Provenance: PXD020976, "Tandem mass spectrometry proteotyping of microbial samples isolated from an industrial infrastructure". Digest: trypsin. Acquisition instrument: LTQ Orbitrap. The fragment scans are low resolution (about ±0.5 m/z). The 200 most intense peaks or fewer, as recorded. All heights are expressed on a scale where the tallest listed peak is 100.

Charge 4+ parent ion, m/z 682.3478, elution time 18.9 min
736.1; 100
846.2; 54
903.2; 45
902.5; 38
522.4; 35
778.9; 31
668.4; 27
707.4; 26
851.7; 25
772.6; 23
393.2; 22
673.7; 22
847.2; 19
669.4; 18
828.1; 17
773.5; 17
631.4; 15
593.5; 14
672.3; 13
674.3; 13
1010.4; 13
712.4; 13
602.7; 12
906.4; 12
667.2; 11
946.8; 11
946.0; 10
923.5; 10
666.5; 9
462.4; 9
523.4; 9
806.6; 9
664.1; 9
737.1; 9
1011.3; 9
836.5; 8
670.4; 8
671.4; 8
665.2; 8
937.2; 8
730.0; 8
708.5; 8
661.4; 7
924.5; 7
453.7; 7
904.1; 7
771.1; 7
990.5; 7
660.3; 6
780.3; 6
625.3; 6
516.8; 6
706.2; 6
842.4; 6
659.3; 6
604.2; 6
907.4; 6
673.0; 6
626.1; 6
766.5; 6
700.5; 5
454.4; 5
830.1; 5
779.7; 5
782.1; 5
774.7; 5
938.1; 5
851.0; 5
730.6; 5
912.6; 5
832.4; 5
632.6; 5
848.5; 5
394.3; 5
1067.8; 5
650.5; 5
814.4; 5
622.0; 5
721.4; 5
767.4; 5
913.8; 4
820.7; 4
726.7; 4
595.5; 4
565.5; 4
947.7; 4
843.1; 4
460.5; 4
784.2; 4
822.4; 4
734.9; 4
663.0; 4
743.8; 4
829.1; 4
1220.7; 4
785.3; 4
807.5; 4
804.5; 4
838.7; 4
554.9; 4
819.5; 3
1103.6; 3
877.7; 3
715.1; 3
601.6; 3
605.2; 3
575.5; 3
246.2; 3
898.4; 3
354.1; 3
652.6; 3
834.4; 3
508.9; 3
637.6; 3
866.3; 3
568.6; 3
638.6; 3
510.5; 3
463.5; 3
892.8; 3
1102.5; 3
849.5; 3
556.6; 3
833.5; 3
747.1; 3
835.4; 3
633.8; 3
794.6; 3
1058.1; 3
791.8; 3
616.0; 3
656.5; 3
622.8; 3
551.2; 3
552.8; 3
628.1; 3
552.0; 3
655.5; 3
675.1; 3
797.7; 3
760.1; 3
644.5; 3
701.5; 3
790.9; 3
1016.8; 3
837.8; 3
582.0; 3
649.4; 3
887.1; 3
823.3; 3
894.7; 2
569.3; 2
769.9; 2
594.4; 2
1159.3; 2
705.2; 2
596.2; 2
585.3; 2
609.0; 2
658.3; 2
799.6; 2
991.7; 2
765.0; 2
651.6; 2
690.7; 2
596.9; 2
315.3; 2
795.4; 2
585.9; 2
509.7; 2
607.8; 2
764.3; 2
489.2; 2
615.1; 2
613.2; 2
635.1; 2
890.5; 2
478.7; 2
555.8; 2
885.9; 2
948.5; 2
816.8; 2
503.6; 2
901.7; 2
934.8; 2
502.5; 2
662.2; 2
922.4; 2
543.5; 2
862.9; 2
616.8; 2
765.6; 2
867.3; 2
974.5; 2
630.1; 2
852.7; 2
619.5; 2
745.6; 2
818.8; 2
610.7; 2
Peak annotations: y2 (246.2), y3 (393.2), y3 13C (394.3), y8++ (462.4), y4 (522.4), y4 13C (523.4), y5 (593.5), y5 13C (594.4), b18+++ (631.4), b19+++ (674.3), y6 (707.4), y6 13C (708.5), b20+++ (712.4), b21+++ (736.1), b15++ (772.6), b22+++ (778.9), b8 (806.6), b8 13C (807.5), b23+++ (828.1), y7 (836.5), b16++ (846.2), b24+++ (851.7), b17++ (902.5), y8-NH3 (906.4), y8-NH3 13C (907.4), y8 (923.5), y8 13C (924.5), b18++ (946.0), b19++ (1010.4)
Peptide: IAVEHGAQLIHPGYGFLSENAEFAR
ID confidence: high, 99%
Modifications: none; Monoisotopic mass: 2725.3612 Da; Mass error: +0.3 ppm; Share of listed intensity explained: 40%; Cleavages seen: 11 of 24; Source protein: Pyruvate carboxylase (LEL_05014, A0A168HSH6); Residues: 112-136; Observed mass: 2725.362 Da